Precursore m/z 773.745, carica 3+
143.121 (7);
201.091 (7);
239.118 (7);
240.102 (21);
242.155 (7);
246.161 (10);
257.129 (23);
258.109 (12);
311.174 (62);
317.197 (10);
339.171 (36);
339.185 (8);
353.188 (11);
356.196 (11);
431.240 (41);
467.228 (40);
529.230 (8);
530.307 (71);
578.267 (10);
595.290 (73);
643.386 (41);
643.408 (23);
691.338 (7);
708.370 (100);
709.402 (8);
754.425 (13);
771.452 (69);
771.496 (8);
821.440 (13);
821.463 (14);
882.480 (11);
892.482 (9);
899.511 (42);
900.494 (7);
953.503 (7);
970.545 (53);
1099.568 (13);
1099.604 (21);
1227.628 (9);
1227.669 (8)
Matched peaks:
* 201.09 = internal AE
* 240.10 = internal EQ-H2O
* 242.16 = internal IQ
* 246.16 = y2
* 257.13 = internal QQ
* 258.11 = internal EQ
* 311.17 = a4
* 317.20 = y3
* 339.17 = b4
* 356.20 = internal GGIQ
* 431.24 = y4
* 467.23 = b5
* 530.31 = y5
* 578.27 = b6-NH3
* 595.29 = b6
* 643.39 = y6
* 691.34 = b7-NH3
* 708.37 = b7
* 754.43 = y7-NH3
* 771.45 = y7
* 821.44 = b8
* 882.48 = y8-NH3
* 892.48 = b9
* 899.51 = y8
* 953.50 = y9-NH3
* 970.55 = y9
* 1099.57 = y10
* 1227.63 = y11
Assignment: (-17.03)-QGGIQQLLAAEQEAQQIVNAAR - firm, 99%
Modified residues: cyclisation to pyroglutamate on the N-terminus
Molecular formula: C98H163N31O34
Calculated monoisotopic mass: 2318.1979 Da
Matched intensity: 86%

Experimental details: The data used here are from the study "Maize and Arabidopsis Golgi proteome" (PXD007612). The study's record names Arabidopsis thaliana and Zea mays. The study compares the proteomes of ER and Golgi membranes isolated by flotation centrifugation from etiolated maize coleoptiles and young Arabidopsis leaves, focusing on cell wall synthesis enzymes. Maize Golgi membranes were further separated by free-flow electrophoresis into fractions to examine how the proteins are distributed across them. Digestion of the proteins employed trypsin. Measurements were performed with TripleTOF 5600 as the instrument.